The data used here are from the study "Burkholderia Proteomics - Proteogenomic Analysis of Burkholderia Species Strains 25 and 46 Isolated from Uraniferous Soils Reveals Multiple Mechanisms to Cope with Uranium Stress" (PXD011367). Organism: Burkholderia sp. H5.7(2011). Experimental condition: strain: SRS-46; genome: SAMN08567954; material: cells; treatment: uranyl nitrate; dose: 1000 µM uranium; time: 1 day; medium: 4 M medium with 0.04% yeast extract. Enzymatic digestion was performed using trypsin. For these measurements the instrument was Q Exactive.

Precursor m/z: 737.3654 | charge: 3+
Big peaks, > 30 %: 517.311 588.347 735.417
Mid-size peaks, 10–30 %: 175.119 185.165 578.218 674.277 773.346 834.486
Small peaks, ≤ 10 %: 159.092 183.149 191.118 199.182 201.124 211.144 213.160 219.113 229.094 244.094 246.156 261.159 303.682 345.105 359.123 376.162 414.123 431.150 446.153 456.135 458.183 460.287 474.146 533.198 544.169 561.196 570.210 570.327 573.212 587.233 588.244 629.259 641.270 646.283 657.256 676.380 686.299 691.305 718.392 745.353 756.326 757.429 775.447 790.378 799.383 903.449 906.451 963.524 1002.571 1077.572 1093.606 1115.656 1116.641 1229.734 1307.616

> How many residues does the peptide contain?
The peptide has 20 residues.

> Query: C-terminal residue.
Arginine (R)

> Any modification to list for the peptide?
None.

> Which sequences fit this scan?
SDNNFLVIDDNEVFAGTLAR (confident, 99%)

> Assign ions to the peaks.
{"175.119": "y1 +R", "246.156": "y2 +A", "460.287": "y4 +TL", "517.311": "y5 +G", "588.347": "y6 +A", "735.417": "y7 +F", "834.486": "y8 +V", "963.524": "y9 +E", "1077.572": "y10 +N", "1307.616": "y12 +DD", "431.150": "b4", "578.218": "b5 +F", "691.305": "b6 +L", "790.378": "b7 +V", "903.449": "b8 +I", "570.327": "y6-18", "718.392": "y7-17", "414.123": "b4-17", "561.196": "b5-17", "674.277": "b6-17", "773.346": "b7-17", "185.165": "internal-LV-28", "191.118": "internal-FA-28", "213.160": "internal-LV", "219.113": "internal-FA", "229.094": "internal-NN", "244.094": "internal-NE", "261.159": "internal-FL", "345.105": "internal-DDN", "376.162": "internal-NNF", "474.146": "internal-DDNE"}